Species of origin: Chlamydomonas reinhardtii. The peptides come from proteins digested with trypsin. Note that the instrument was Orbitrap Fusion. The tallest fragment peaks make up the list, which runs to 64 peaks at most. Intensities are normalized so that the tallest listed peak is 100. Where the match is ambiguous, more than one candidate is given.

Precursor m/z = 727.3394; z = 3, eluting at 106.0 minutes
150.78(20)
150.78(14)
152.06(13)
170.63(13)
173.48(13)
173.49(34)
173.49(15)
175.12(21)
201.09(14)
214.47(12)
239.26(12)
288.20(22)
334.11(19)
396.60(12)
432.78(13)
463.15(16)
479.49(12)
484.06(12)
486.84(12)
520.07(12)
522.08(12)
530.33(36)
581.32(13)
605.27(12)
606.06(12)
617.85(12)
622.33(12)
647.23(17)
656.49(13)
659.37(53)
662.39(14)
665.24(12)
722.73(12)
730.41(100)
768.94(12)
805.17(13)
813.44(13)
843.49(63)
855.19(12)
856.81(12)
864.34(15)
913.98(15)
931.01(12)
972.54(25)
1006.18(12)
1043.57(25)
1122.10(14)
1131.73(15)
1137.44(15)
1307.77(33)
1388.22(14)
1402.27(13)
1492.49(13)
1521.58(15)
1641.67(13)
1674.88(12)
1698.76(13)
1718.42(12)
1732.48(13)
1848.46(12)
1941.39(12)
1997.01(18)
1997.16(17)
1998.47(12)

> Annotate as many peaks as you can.
175.12 (y1), 288.20 (y2), 530.33 (y4), 659.37 (y5), 730.41 (y6), 843.49 (y7), 972.54 (y8), 1043.57 (y9), 334.11 (b3), 463.15 (b4), 665.24 (b6), 864.34 (b8), 1137.44 (b11), 647.23 (b6-H2O)

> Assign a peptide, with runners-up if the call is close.
- DAM(+15.99)ETTAQSGEAELAEELLR, secure, 99%

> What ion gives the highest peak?
The identity of the m/z 730.41 peak is y6: the last 6 residues (AEELLR), charge 1+.